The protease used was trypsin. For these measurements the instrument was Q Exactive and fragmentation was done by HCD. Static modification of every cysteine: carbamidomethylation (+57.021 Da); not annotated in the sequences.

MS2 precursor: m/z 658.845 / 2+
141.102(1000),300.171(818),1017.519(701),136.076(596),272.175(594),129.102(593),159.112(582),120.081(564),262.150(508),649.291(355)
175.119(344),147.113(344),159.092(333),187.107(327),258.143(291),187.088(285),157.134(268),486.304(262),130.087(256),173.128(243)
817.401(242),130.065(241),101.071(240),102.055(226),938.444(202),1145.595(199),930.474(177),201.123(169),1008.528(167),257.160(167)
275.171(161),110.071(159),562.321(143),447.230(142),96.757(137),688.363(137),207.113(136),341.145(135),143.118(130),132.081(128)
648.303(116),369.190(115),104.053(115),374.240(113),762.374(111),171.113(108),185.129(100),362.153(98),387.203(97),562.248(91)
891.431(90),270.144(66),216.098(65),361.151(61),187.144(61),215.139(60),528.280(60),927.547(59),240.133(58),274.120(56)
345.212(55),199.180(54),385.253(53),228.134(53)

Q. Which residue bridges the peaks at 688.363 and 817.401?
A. The distance between the peaks is 129.038, which fits the residue mass of glutamate (E), 129.043.

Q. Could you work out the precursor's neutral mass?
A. 1315.675 Da, where the mass equals 2 times (m/z − 1.00728).

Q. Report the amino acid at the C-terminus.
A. R = arginine.

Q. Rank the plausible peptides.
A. LWSLESDTPIR (99%)

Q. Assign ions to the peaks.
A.
300.171 b2
1017.519 y9
272.175 a2
175.119 y1
159.092 Imm-W
486.304 y4
817.401 y7
102.055 Imm-E
688.363 y6
369.190 b3-H2O
387.203 b3
385.253 y3

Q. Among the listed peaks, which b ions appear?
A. b2 and b3.

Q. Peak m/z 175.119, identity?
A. At m/z 175.119: y1, corresponding to the last residue (R), charge 1+.